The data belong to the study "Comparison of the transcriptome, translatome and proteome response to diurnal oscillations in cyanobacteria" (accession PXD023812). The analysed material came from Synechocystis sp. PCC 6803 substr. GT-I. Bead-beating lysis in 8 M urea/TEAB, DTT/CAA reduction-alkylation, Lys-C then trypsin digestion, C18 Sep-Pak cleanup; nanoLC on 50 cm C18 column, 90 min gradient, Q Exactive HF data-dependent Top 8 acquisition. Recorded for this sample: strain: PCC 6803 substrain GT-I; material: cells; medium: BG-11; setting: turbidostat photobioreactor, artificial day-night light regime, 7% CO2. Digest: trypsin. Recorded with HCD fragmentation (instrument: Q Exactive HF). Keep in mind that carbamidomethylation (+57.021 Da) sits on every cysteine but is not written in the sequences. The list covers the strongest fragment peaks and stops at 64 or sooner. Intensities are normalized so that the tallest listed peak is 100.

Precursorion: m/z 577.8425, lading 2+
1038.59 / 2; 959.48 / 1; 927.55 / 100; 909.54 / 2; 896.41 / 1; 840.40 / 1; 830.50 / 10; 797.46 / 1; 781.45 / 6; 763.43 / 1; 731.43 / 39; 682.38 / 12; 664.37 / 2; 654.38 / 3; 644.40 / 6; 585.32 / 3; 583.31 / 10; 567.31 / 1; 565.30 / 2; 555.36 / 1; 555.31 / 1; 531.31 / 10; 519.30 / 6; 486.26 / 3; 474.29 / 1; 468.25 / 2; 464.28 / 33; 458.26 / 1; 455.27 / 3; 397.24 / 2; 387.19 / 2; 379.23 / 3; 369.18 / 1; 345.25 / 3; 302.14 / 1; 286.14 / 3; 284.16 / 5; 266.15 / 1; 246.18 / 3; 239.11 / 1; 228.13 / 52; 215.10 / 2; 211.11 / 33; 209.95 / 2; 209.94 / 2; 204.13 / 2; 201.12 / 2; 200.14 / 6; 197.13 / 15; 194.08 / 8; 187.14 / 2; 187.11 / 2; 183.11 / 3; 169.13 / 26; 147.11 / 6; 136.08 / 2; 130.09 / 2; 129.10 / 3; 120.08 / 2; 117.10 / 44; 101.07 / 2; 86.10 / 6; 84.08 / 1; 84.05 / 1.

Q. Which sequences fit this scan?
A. VQPVSLGEVVK (99%)

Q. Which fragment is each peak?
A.
ion	m/z
y_1 +K	147.11
y_2 +V	246.18
y_3 +V	345.25
y_4 +E	474.29
y_5 +G	531.31
y_6 +L	644.40
y_7 +S	731.43
y_8 +V	830.50
y_9 +P	927.55
y_9++	464.28
b_2 +VQ	228.13
y_1-H2O	129.10
y_1-NH3	130.09
y_9-H2O	909.54
y_9-H2O++	455.27
y_10-NH3	1038.59
y_10-H2O++	519.30
b_2-NH3	211.11
b_7-NH3	664.37
a_2	200.14
int. PV-CO	169.13
int. SL-H2O	183.11
int. VS	187.11
int. PV	197.13
int. SL	201.12
int. PVS-H2O	266.15
int. PVS	284.16
int. GEV	286.14
int. SLGE	387.19
int. PVSL	397.24
int. PVSLGE	583.31
imm E-H2O	84.05
imm K-NH3	84.08
imm L/I	86.10
imm Q	101.07

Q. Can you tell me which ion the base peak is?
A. The ion observed at m/z 927.55 is y_9. It represents the last 9 residues (PVSLGEVVK), charge 1+.

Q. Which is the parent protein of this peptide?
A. Slr0924 protein (slr0924, Q55386), residues 141 to 151.

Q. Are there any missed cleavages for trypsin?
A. No, none.